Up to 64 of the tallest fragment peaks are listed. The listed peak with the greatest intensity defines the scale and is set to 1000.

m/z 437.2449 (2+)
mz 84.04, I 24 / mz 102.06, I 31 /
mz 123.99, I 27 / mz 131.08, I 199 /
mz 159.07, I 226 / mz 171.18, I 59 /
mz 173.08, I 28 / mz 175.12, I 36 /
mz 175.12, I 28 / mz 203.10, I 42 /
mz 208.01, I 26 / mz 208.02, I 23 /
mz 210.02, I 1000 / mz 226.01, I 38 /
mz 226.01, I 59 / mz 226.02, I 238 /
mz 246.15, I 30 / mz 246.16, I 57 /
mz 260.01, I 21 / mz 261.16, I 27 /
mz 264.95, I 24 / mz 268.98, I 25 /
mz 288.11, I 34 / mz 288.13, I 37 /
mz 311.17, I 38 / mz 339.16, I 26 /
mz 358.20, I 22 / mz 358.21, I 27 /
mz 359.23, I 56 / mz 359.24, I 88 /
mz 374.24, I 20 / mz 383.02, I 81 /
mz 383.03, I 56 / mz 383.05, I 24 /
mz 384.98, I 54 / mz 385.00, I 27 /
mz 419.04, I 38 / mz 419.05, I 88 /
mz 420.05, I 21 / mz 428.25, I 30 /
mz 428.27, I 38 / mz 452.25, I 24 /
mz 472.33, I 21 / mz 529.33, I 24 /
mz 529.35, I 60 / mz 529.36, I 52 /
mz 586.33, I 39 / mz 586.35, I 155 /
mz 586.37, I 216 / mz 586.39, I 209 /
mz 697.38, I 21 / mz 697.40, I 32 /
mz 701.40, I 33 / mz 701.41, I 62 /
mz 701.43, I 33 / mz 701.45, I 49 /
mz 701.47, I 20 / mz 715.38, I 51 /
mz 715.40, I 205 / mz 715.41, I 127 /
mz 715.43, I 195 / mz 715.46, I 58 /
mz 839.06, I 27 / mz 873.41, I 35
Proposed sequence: SAEGGLLAR
Probability: 0.99
Error: +4.2 ppm
Matched intensity: 23%
Backbone bonds with an ion: 7 of 8
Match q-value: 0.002
Species: Streptomyces globisporus
Observed mass: 872.475 Da
Peak labels: 175.12: y1; 246.16: y2; 359.24: y3; 472.33: y4; 529.35: y5; 586.37: y6; 715.41: y7; 358.21: y7^2+; 159.07: b2; 288.11: b3; 697.40: y7-H2O; 131.08: a2

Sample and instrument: The origin of the sample is Streptomyces globisporus. Sample details: strain: M1 (rhizosphere isolate); material: mycelium (intracellular proteins); time: 3 days; extract: tryptic/Lys-C peptides of TCA-precipitated protein. Peptides were produced with trypsin as the protease. Spectra from TripleTOF 5600.